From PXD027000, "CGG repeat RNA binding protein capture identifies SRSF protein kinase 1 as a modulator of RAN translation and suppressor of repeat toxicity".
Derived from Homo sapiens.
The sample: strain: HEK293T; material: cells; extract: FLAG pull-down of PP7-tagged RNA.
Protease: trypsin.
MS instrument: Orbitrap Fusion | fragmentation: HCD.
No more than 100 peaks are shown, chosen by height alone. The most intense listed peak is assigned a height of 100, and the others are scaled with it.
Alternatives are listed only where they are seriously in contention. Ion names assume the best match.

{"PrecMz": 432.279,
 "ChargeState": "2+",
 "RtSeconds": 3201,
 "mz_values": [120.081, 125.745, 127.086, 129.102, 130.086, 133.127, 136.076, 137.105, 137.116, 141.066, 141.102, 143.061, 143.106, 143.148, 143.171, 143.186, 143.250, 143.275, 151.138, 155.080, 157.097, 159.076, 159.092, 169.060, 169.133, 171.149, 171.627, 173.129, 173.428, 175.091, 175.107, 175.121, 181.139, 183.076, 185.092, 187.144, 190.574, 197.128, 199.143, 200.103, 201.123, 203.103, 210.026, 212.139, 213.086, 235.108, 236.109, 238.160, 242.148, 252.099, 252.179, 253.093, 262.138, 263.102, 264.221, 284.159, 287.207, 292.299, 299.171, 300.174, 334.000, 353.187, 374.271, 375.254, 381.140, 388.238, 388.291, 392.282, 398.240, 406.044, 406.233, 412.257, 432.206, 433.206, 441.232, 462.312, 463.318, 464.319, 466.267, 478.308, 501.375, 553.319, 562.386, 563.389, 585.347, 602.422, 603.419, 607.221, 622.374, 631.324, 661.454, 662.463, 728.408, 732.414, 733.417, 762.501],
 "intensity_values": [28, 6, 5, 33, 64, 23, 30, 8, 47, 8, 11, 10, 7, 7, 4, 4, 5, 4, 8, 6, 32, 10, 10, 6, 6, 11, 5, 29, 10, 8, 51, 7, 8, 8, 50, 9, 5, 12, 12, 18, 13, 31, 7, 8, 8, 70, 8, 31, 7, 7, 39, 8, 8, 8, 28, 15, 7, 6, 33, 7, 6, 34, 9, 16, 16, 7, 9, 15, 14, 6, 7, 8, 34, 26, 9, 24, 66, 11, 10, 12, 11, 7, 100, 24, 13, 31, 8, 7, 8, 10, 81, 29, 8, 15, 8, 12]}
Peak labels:
133.127 → y1-H2O
151.138 → y1
175.107 → a2
185.092 → b2-H2O
203.103 → b2
264.221 → y2
284.159 → b3-H2O
299.171 → int(VAQ)
300.174 → int(VAQ) 13C
374.271 → y3-H2O
375.254 → y3-NH3
392.282 → y3
398.240 → int(VVAQ)
412.257 → int(VAQL)
463.318 → y4
464.319 → y4 13C
562.386 → y5
563.389 → y5 13C
661.454 → y6
662.463 → y6 13C
762.501 → y7
Top hit: TTVVAQLK(+4.03)
Reliability: very high
Modified residues: a SILAC label on K8; Chemical formula: C38H66[2H]4N10O12; Share of listed intensity explained: 37%; Bonds covered: 7 of 7; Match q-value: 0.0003; Source protein: Eukaryotic translation initiation factor 3 subunit E (EIF3E, P60228); Location: 75-82